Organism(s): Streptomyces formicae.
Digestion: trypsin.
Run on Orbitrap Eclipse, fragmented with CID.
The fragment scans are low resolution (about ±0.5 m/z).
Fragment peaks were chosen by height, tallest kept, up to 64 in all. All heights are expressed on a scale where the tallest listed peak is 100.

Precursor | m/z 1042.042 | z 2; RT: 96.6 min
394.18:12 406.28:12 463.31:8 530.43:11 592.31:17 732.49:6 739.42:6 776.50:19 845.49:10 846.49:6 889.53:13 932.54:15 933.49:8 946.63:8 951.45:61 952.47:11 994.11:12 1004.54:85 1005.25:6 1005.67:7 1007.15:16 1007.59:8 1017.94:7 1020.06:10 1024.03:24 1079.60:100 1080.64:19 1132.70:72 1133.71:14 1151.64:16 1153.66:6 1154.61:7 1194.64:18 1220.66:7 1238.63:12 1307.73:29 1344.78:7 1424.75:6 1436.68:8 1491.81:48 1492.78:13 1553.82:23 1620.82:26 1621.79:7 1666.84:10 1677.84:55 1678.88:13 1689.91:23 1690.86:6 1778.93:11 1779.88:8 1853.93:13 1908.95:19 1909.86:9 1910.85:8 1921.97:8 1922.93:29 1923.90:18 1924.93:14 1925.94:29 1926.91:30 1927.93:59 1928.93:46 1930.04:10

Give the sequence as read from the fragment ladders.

Neutral mass 2082.069 Da (precursor m/z 1042.042, 2+).

We read the y series from the C-terminus, starting from water plus a proton (19.018):
y? 530.43: +511.41 = a stretch that the mass alone does not identify
y? 845.49: +315.06 = a gap consistent with E + W
y? 932.54: +87.05 = S
y? 1079.60: +147.06 = F
y? 1194.64: +115.04 = D
y? 1307.73: +113.09 = L/I
y? 1436.68: +128.95 = E
y? 1620.82: +184.14 = a gap consistent with A + L/I, or P + S
y? 1677.84: +57.02 = G
Last y -> MH+ (whole peptide): 405.24 = T with the terminal +304.21

b series, N-terminal residue first, counted from a proton (1.007):
b1 406.28: +405.27 = T with the terminal +304.21
b2 463.31: +57.03 = G
b? 776.50: +313.19 = a stretch that the mass alone does not identify
b? 889.53: +113.03 = L/I
b? 1004.54: +115.01 = D
b? 1151.64: +147.10 = F
b? 1238.63: +86.99 = S
b? 1424.75: +186.12 = W
b? 1553.82: +129.07 = E
b? 1666.84: +113.02 = L/I
b? 1908.95: +242.11 = a gap consistent with E + L/I, or N + Q
Step from the final b ion to the whole peptide (MH+ - H2O): 156.12 = R

Reading, N- to C-terminus: [TMTpro]-TG<gap 184.14>ELDFSWEL<gap 242.11>R (unresolved stretches are given as masses). L = Leu or Ile.

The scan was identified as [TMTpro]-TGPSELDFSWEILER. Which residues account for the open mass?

- PS: calculated 184.085, observed 184.14
- LE: calculated 242.127, observed 242.11
Calculated mass 2082.059 Da; observed 2082.069 Da.

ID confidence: 0.90
Ions assigned: b1 = 406.28; b2 = 463.31; y4 = 530.43; b5 = 776.50; y6 = 845.49; y6 13C = 846.49; b6 = 889.53; y7 = 932.54; y7 13C = 933.49; b7 = 1004.54; y8 = 1079.60; y8 13C = 1080.64; b8 = 1151.64; y9 = 1194.64; b9-18 = 1220.66; b9 = 1238.63; y10 = 1307.73; b10 = 1424.75; y11 = 1436.68; b11 = 1553.82; y13 = 1620.82; y13 13C = 1621.79; b12 = 1666.84; y14 = 1677.84; y14 13C = 1678.88; b14 = 1908.95; b14 13C = 1909.86